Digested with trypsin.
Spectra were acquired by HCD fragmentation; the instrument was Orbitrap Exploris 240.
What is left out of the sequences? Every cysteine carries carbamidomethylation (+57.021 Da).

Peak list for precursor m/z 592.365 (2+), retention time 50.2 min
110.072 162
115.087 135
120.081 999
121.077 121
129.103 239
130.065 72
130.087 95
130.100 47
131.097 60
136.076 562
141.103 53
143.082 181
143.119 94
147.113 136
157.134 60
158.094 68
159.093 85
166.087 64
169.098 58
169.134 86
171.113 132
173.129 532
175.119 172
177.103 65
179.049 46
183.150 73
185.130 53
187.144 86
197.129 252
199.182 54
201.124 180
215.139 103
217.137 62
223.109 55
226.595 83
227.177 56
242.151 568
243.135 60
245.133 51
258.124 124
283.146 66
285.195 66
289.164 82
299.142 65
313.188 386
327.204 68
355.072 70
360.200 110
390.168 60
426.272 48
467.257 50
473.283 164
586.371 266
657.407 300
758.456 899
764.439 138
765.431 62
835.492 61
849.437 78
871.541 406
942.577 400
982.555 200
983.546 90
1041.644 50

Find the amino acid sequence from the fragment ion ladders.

Precursor record: m/z 592.365 | charge 2+ | neutral mass 1182.715 Da.

We read the y series from the C-terminus, starting from water plus a proton (19.018):
y1 175.119: +156.101 = R
y 289.164: +114.045 = a mass that would fit N, or G + G
y 360.200: +71.036 = A
y 473.283: +113.083 = L/I
y 586.371: +113.088 = L/I
y 657.407: +71.036 = A
y 758.456: +101.049 = T
y 871.541: +113.085 = L/I
y 942.577: +71.036 = A
y 1041.644: +99.067 = V
Gap from the last y ion to MH+: 142.08 = a mass that would fit A + A

Take a proton (1.007) as the start and read the b series from the N-terminus:
b2 143.082: +142.075 = a mass that would fit A + A
b3 242.151: +99.069 = V
b4 313.188: +71.037 = A
b5 426.272: +113.084 = L/I

These steps get as far as [142.075]VALTALLA[114.045]R, leaving the gaps open. I and L are not distinguished.

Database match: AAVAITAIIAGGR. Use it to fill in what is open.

The gap of 142.075 is AA, calculated 142.074.
The gap of 114.045 is GG, calculated 114.043.
Whole peptide: calculated 1182.708 Da, measured 1182.715.

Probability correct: 0.99
Peak labels: 115.087 (a2+), 143.082 (b2+), 143.119 (AV-CO internal), 157.134 (AI-CO internal), 158.094 (y1-NH3+), 171.113 (AV internal), 175.119 (y1+), 185.130 (AI internal), 187.144 (IT-CO internal), 197.129 (IT-H2O internal), 199.182 (II-CO internal), 215.139 (IT internal), 227.177 (II internal), 242.151 (b3+), 285.195 (a4+), 289.164 (y3+), 313.188 (b4+), 360.200 (y4+), 426.272 (b5+), 473.283 (y5+), 586.371 (y6+), 657.407 (y7+), 758.456 (y8+), 871.541 (y9+), 942.577 (y10+), 1041.644 (y11+)